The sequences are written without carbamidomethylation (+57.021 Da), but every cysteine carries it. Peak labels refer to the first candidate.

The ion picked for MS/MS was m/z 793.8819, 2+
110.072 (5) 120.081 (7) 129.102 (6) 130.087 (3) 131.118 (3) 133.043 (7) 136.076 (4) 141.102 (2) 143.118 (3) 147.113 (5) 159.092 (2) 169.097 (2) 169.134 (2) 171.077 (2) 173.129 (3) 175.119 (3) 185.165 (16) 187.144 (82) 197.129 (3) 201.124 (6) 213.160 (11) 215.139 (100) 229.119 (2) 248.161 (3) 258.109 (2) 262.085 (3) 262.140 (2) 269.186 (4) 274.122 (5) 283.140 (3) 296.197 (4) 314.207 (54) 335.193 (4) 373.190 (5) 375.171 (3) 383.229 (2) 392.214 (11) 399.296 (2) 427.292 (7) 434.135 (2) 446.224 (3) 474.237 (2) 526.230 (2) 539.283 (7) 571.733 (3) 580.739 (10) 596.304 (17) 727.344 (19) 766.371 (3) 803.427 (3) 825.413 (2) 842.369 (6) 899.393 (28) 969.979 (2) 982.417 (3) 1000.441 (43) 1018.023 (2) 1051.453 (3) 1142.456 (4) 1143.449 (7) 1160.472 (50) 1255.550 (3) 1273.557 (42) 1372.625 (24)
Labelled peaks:
147.11,y1 +K
248.16,y2 +T
335.19,y3 +S
392.21,y4 +G
539.28,y5 +F
596.30,y6 +G
727.34,y7 +M
842.37,y8 +D
899.39,y9 +G
1000.44,y10 +T
1160.47,y11 +C
580.74,y11^2+
1273.56,y12 +L
1372.63,y13 +V
215.14,b2 +TI
314.21,b3 +V
427.29,b4 +L
129.10,y1-18
130.09,y1-17
1142.46,y11-18
1143.45,y11-17
571.73,y11-18^2+
1255.55,y12-18
197.13,b2-18
296.20,b3-18
187.14,a2
399.30,a4
185.17,IV-28 internal
213.16,IV internal
262.09,CT internal
274.12,LC internal
373.19,VLC internal
375.17,LCT internal
434.14,CTGD internal
474.24,VLCT internal
120.08,Imm-F
133.04,Imm-C(cam)
Possible sequences:
1. TIVLCTGDMGFGSTK - confident
PTMs: only the fixed ones
Chemical formula: C67H111N17O23S2
Theoretical neutral mass: 1585.7480 Da
Error: +0.8 ppm
Bonds covered: 13 of 14
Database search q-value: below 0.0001
Source protein: Serine--tRNA ligase (serS, Q0KDK9)
Protein positions: 327-341
Protein's organism: Cupriavidus necator
Observed mass: 1585.749 Da

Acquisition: Organism: Cupriavidus necator H16. Experimental condition: strain: H16 (DSM 428); genome: GCA_000009285.2; material: whole cells; setting: chemostat steady state; medium: minimal medium, ammonium limitation (fructose carbon source); dilution rate: 0.20 per hour. Proteins were digested with trypsin. Peptides were fragmented with HCD and the spectra were recorded on Q Exactive HF.